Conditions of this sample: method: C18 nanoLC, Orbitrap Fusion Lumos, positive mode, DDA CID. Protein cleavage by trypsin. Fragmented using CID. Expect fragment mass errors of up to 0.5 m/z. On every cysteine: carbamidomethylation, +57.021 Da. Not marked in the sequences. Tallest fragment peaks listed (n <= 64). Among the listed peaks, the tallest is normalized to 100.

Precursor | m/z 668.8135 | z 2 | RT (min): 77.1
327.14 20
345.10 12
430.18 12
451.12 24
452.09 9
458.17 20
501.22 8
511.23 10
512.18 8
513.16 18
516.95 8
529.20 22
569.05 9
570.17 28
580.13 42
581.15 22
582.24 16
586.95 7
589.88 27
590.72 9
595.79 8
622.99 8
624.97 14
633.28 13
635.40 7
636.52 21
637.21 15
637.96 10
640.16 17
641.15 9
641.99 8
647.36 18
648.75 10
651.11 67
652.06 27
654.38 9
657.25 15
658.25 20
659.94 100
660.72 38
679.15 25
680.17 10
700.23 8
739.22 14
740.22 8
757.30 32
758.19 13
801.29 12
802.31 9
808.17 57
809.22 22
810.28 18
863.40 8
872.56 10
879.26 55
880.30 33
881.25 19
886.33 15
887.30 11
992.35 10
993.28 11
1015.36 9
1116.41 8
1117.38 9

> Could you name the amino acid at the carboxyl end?
Arginine (R)

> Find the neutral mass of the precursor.
The m/z less the proton mass (1.00728), all multiplied by 2, is 1335.612 Da.

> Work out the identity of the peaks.
b(3)-H2O = 327.14; b(3) = 345.10; a(4) = 430.18; y(3) = 451.12; y(3) isotope = 452.09; b(4) = 458.17; a(5) = 501.22; b(5)-H2O = 511.23; b(5) = 529.20; y(4) = 580.13; y(4) isotope = 581.15; y(9)²⁺ = 589.88; y(10)²⁺ = 633.28; b(6)-H2O = 640.16; b(6)-H2O isotope = 641.15; b(6) = 658.25; precursor-H2O²⁺ = 659.94; y(5) = 679.15; y(5) isotope = 680.17; b(7)-H2O = 739.22; b(7)-H2O isotope = 740.22; b(7) = 757.30; b(7) isotope = 758.19; y(6) = 808.17; y(6) isotope = 809.22; y(7) = 879.26; y(7) isotope = 880.30; b(8) = 886.33; b(8) isotope = 887.30; y(8) = 992.35; b(9) = 1015.36

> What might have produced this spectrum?
ASWLAEVEEM[Oxidation]R
How sure: 0.99

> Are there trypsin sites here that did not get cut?
Count: 0.

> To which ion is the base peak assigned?
What appears at m/z 659.94 is precursor-H2O²⁺, namely the whole peptide after loss of water.

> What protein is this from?
Aromatic-amino-acid aminotransferase (tyrB, P04693), residues 306 to 316.

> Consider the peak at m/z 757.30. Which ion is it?
m/z 757.30: b(7), the first 7 residues (ASWLAEV), charge 1+.